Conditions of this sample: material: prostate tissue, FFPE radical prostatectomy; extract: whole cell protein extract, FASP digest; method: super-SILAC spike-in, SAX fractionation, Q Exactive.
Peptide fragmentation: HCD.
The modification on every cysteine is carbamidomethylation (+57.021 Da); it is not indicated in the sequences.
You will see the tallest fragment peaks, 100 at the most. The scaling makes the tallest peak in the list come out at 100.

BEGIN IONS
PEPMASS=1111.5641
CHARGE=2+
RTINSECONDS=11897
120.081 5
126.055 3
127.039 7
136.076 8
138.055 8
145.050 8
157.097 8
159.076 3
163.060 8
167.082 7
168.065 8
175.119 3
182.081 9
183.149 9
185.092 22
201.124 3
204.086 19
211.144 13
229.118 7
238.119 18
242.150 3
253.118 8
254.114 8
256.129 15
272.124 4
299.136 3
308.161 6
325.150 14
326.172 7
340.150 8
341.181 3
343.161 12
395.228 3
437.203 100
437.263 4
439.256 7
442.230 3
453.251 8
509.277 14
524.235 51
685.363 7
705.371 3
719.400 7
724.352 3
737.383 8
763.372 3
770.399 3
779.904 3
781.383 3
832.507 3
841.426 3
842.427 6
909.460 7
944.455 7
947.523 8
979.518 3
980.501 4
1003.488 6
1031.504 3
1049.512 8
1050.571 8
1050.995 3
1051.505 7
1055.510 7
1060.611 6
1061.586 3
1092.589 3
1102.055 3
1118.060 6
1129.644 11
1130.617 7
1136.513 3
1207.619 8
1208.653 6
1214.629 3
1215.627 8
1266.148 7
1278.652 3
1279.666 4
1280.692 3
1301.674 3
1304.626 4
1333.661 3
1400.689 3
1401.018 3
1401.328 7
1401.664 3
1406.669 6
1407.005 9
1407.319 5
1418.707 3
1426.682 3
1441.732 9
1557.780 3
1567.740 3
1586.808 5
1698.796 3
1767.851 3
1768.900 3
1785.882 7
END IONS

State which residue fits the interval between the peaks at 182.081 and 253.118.
Observed 71.037, residue mass 71.037, matched to alanine (A).

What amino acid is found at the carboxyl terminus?
Tyrosine (Y)

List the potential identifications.
EVPLPSNPILM(+15.99)AYGSISPSAY
P(correct): 99%
Lower-ranked matches: -

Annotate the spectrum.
{"y1": 182.081, "y2": 253.118, "y3": 340.150, "y4": 437.203, "y5": 524.235, "y7": 724.352, "y8": 781.383, "b2": 229.118, "b3": 326.172, "b4": 439.256, "b7": 737.383, "b9": 947.523, "b10": 1060.611, "b13": 1441.732, "y8-18": 763.372, "b3-18": 308.161, "b17-17": 1768.900, "a2": 201.124, "int PSA-18": 238.119, "int SPS-18": 254.114, "int PSA": 256.129, "int SPS": 272.124, "int PSN": 299.136, "int SPSA": 343.161, "int PLPS": 395.228, "immonium Y": 136.076}

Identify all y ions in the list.
y1, y2, y3, y4, y5, y7 and y8.

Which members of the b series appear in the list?
b2, b3, b4, b7, b9, b10 and b13.